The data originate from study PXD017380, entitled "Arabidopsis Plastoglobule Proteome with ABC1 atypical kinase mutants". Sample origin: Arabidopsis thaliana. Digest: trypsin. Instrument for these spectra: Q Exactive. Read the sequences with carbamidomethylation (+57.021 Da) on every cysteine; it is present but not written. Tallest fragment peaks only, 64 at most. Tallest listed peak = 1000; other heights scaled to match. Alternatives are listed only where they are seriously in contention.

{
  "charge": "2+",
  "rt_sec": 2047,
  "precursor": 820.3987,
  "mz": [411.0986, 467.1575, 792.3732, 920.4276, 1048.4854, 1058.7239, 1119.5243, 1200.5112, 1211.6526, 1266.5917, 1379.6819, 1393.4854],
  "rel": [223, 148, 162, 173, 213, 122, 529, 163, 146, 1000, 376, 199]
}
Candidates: {"YPIFAQQNYENPR": 0.99}
Mods: none | Molecular formula: C75H106N20O22 | Calculated monoisotopic mass: 1638.7791 Da | Error: +2.3 ppm | Explained intensity: 71% | Protein's organism: Arabidopsis thaliana | Observed mass: 1638.783 Da | Peptide ends: one end was not made by the enzyme | Residues the ladder does not order: Y1-P2, N8-R13
Annotated peaks: 792.37 is y6 | 920.43 is y7 | 1048.49 is y8 | 1119.52 is y9 | 1266.59 is y10 | 1379.68 is y11